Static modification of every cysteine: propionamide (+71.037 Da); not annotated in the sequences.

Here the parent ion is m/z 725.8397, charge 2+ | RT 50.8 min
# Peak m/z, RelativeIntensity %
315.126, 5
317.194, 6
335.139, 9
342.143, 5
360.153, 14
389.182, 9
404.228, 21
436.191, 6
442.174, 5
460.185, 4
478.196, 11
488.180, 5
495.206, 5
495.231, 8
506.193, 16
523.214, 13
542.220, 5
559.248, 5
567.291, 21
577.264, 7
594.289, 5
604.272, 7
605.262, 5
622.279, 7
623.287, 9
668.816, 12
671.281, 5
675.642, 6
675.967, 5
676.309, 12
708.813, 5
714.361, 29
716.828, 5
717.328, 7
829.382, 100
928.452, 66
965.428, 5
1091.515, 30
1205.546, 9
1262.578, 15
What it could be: {"STGNYVDFYSAAR": "confident"}
Molecular formula: C64H91N17O22
Calculated monoisotopic mass: 1449.6525 Da
Explained intensity: 74%
Bond coverage: 9 of 12
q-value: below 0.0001
Fragment ions:
| m/z | ion |
|---|---|
| 829.382 | y7 |
| 928.452 | y8 |
| 1091.515 | y9 |
| 714.361 | y6 |
| 404.228 | y4 |
| 567.291 | y5 |
| 506.193 | b5-NH3 |
| 1262.578 | y11 |
| 360.153 | b4 |
| 523.214 | b5 |
| 623.287 | y11-NH3++ |
| 1205.546 | y10 |
| 717.328 | prec-NH3++ |
| 604.272 | b6-H2O |
| 622.279 | b6 |
| 317.194 | y3 |
| 342.143 | b4-H2O |
| 605.262 | b6-NH3 |
| 716.828 | prec-H2O++ |
| 594.289 | y10-H2O++ |

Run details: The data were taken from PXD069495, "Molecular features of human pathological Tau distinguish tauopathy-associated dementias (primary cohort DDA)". The sample material stems from Homo sapiens. Proteolysis: trypsin. Recorded on timsTOF Pro.